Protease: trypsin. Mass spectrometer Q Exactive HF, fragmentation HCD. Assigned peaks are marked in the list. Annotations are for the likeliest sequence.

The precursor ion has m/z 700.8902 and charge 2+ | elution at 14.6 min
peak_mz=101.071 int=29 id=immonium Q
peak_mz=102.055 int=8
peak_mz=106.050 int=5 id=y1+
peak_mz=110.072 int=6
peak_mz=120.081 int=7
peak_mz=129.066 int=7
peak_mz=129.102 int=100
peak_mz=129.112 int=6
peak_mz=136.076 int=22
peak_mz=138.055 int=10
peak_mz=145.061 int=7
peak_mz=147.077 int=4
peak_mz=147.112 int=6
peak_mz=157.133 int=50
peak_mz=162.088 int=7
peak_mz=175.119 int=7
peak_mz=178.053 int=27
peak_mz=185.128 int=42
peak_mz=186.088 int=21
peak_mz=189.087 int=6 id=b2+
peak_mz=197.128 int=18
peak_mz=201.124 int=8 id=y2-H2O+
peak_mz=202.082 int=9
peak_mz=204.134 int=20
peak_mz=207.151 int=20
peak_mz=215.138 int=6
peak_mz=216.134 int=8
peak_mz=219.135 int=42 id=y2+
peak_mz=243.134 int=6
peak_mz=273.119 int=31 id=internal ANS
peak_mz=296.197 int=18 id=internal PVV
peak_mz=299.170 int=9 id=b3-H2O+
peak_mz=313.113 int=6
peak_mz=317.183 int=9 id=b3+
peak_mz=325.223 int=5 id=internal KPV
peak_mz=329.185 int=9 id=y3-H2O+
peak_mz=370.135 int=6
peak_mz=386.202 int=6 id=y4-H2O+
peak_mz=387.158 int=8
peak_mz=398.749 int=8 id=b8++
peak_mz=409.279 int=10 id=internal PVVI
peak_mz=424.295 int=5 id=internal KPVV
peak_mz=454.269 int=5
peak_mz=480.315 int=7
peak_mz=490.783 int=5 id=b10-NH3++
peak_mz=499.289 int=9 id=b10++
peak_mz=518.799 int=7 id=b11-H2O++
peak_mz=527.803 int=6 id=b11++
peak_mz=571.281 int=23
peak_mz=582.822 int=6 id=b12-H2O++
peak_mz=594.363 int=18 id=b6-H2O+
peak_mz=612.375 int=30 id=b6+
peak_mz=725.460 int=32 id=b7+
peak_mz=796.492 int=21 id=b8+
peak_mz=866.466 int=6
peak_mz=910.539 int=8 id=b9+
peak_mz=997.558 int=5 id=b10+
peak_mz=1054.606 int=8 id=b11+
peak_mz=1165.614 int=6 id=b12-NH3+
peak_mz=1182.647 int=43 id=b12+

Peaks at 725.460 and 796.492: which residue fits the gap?
It works out to 71.032, which fits alanine (A) (residue mass 71.037).

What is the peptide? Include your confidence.
#1 TSKPVVIANSGQLS | 99%

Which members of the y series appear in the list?
y1 and y2.

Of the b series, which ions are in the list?
b2, b3, b6, b7, b8, b9, b10, b11 and b12.

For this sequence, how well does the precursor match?
Computed m/z 700.8908, giving -0.9 ppm error.

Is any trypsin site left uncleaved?
No site was missed.